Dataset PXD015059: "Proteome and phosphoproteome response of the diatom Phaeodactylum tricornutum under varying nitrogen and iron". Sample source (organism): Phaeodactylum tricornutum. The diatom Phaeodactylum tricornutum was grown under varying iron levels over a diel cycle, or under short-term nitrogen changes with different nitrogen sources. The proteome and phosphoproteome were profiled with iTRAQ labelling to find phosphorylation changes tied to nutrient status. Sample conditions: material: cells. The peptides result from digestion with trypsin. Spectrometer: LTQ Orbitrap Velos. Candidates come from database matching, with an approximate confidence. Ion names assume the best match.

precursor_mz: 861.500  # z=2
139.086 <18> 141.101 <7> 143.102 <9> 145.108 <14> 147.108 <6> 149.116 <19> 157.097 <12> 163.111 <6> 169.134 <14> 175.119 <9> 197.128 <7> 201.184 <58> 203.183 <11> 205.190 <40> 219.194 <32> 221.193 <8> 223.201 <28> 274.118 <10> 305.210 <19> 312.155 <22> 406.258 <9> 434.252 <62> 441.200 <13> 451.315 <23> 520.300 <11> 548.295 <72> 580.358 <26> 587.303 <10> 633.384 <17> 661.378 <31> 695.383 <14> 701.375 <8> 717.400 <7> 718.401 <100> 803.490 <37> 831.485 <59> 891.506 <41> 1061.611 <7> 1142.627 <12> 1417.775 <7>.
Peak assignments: b4 at 718.40 | b2 at 548.30 | b1 at 434.25 | b5 at 831.49 | y5 at 891.51 | a5 at 803.49 | b3 at 661.38 | y2 at 580.36 | y1 at 451.32 | internal-PVD at 312.16 | intact tag at 305.21 | a3 at 633.38 | y3 at 695.38 | internal-PV-CO at 169.13 | b8 at 1142.63 | a2 at 520.30 | a1 at 406.26 | b4-NH3 at 701.38 | y7 at 1061.61 | internal-PV at 197.13
Leading candidate: [iTRAQ8plex]-ENLGLPVDEK[iTRAQ8plex], probability 99%
Modifications: an iTRAQ 8-plex tag on the N-terminus and an iTRAQ 8-plex tag on K10
Molecular formula: C62[13C]14H128N18[15N]2O24
Theoretical neutral mass: 1720.9821 Da
Bonds covered: 8 of 9
Protein match: Transketolase (PTTT1_LOCUS46362, A0A8J9SVE5)
Species: Phaeodactylum tricornutum
Precursor neutral mass: 1720.985 Da
Residues whose order the peaks leave open: P6-V7